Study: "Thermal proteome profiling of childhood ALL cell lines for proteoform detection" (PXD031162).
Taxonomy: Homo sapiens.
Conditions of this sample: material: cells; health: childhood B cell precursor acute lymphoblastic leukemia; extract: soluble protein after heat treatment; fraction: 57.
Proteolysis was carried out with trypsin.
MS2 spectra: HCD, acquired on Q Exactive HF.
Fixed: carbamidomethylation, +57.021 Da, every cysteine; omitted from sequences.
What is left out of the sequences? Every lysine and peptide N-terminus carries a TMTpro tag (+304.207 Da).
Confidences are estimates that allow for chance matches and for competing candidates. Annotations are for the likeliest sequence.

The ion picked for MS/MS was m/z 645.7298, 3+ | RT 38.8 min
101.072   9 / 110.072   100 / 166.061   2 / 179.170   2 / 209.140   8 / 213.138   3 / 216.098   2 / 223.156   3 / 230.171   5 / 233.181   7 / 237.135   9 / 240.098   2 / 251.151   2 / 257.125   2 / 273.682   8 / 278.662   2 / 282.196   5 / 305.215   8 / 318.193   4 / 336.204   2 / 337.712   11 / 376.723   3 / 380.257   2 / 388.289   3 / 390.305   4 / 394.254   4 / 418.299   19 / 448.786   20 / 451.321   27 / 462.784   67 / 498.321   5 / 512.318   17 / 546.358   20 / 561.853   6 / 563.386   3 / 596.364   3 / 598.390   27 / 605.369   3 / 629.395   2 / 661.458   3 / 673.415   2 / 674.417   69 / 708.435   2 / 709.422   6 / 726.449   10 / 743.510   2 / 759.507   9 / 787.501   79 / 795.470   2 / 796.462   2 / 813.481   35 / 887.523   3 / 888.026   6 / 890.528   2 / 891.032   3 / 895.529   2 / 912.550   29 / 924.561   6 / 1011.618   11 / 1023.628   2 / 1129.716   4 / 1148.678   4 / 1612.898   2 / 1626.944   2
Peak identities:
m/z 101.072: immonium Q
m/z 110.072: immonium H
m/z 209.140: int(HV-CO)
m/z 216.098: int(SQ)
m/z 223.156: int(IH-CO)
m/z 237.135: int(HV)
m/z 251.151: int(IH)
m/z 257.125: int(QQ)
m/z 305.215: cleaved tag
m/z 336.204: int(HVV)
m/z 390.305: a1
m/z 418.299: b1
m/z 451.321: y1
m/z 462.784: b5^2
m/z 512.318: b6^2
m/z 546.358: b2
m/z 561.853: b7^2
m/z 596.364: b8-H2O^2
m/z 598.390: y2
m/z 605.369: b8^2
m/z 674.417: b3
m/z 708.435: y3-H2O
m/z 709.422: y3-NH3
m/z 726.449: y3
m/z 759.507: a4
m/z 787.501: b4
m/z 795.470: y4-H2O
m/z 796.462: y4-NH3
m/z 813.481: y4
m/z 895.529: y5-NH3
m/z 912.550: y5
m/z 924.561: b5
m/z 1011.618: y6
m/z 1023.628: b6
m/z 1148.678: y7
Proposed peptides: {"IQQIHVVSQFK": "99%"}
Mods: only the fixed ones
Formula: C77[13C]14H149N19[15N]4O22
Theoretical neutral mass: 1934.1599 Da
Mass error: +4.0 ppm
Intensity explained: 83%
Cleavages seen: 10 of 10
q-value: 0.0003
Source protein: Vam6/Vps39-like protein (VPS39, Q96JC1)
Protein positions: 77-87
Observed mass: 1934.168 Da
Residues whose order the peaks leave open: none